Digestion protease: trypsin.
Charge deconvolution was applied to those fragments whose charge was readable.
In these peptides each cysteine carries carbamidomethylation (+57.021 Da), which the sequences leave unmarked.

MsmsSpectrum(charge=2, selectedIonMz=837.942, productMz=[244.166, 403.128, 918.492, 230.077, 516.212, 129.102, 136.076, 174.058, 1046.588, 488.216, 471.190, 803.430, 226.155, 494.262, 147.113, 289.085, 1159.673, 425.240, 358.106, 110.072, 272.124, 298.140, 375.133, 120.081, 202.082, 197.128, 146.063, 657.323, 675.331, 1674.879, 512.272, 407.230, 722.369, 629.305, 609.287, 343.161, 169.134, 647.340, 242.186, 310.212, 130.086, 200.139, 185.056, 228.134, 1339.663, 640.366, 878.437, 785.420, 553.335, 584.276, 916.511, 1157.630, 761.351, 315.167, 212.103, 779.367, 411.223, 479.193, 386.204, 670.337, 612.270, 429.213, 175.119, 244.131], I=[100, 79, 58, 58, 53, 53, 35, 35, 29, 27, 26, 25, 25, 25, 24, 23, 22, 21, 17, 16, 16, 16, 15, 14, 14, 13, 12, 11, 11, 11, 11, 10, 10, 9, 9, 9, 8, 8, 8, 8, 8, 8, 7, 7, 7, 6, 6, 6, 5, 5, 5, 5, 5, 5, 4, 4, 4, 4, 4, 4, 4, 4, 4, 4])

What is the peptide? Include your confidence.
#1 (ac)-MDNIIKPVIDSYPK, probability 99%

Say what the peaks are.
147.113 → y1
244.166 → y2
407.230 → y3
494.262 → y4
609.287 → y5
722.369 → y6
411.223 → y7^2
918.492 → y8
1046.588 → y9
1159.673 → y10
174.058 → b1
289.085 → b2
403.128 → b3
516.212 → b4
129.102 → y1-H2O
130.086 → y1-NH3
226.155 → y2-H2O
803.430 → y7-H2O
612.270 → b5-NH3
146.063 → a1
375.133 → a3
488.216 → a4
1674.879 → parent
169.134 → int(PV-CO)
197.128 → int(PV)
200.139 → int(NI-CO)
202.082 → int(DN-CO)
228.134 → int(NI)
230.077 → int(DN)
242.186 → int(IK)
310.212 → int(PVI)
343.161 → int(DNI)
425.240 → int(PVID)
512.272 → int(PVIDS)
675.331 → int(PVIDSY)
136.076 → imm Y

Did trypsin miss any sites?
There are none.